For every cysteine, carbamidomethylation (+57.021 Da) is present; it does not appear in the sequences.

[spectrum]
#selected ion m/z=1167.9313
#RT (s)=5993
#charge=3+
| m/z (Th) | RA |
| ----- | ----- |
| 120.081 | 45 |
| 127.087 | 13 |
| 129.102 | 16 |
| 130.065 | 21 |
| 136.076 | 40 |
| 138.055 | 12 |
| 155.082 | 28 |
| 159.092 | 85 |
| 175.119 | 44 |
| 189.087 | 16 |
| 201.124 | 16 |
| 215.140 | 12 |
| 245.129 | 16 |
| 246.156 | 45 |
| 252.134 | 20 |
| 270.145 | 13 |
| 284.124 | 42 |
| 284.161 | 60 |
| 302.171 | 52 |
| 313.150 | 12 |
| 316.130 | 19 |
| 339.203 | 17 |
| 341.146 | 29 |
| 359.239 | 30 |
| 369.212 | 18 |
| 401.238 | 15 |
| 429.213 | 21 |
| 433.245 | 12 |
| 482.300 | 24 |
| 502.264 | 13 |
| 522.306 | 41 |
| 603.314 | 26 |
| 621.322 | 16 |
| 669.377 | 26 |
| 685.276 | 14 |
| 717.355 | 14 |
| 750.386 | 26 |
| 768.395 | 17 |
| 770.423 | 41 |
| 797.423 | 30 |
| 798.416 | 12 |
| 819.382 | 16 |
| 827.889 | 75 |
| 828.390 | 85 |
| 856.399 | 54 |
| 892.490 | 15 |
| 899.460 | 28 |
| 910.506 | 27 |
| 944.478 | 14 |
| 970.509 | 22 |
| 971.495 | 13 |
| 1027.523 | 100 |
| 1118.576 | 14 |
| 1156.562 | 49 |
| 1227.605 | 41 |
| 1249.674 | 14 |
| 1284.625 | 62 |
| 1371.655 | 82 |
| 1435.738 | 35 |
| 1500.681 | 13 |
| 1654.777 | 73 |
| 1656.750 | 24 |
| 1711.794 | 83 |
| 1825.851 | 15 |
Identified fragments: 175.119 [y1 +R], 246.156 [y2 +A], 359.239 [y3 +I], 522.306 [y4 +Y], 669.377 [y5 +F], 770.423 [y6 +T], 899.460 [y7 +E], 970.509 [y8 +A], 1027.523 [y9 +G], 1156.562 [y10 +E], 1227.605 [y11 +A], 1284.625 [y12 +G], 1371.655 [y13 +S], 1500.681 [y14 +E], 1654.777 [y16 +PG], 827.889 [y16++], 1711.794 [y17 +G], 856.399 [y17++], 189.087 [b2 +TS], 302.171 [b3 +I], 401.238 [b4 +V], 621.322 [b6 +GY], 768.395 [b7 +F], 1249.674 [b12], 819.382 [y16-NH3++], 284.161 [b3-H2O], 603.314 [b6-H2O], 750.386 [b7-H2O], 1118.576 [b11-H2O], 127.087 [internal GP-CO], 155.082 [internal GP], 201.124 [internal SI], 245.129 [internal FP], 252.134 [internal PAT-H2O], 270.145 [internal PAT], 284.124 [internal PGE], 316.130 [internal WE], 341.146 [internal GPGE], 369.212 [internal PATV], 429.213 [internal LWE], 433.245 [internal IVGY], 482.300 [internal PATVL], 120.081 [F immonium], 136.076 [Y immonium], 159.092 [W immonium], 828.390 [y16++ M+1]
Ranking: {"TSIVGYFPATVLWELLGPGESGAEGAETFYIAR": 0.99}
Modifications: none; Elemental formula: C163H241N37O49; Taxon: Mus musculus; Neutral mass: 3500.772 Da; Residues the ladder does not order: T1-S2, G5-Y6, P8-L12, W13-L16, P18-G19

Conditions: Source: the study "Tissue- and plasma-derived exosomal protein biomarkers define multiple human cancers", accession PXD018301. Species listed for the study: Homo sapiens and Mus musculus. The study profiles the proteome of exosomes and exomeres from cancer cell lines, tissue explants, plasma and other bodily fluids to find pan-exosome markers and cancer-specific exosomal protein biomarkers. Exosomes from conditioned media were isolated by sequential centrifugation and 100,000 xg ultracentrifugation; proteins were reduced, alkylated, and digested with LysC/trypsin, desalted on C18, and analysed by nano-LC-MS/MS on Q Exactive instruments. Proteins were digested with trypsin. The technique used to fragment the peptides was HCD.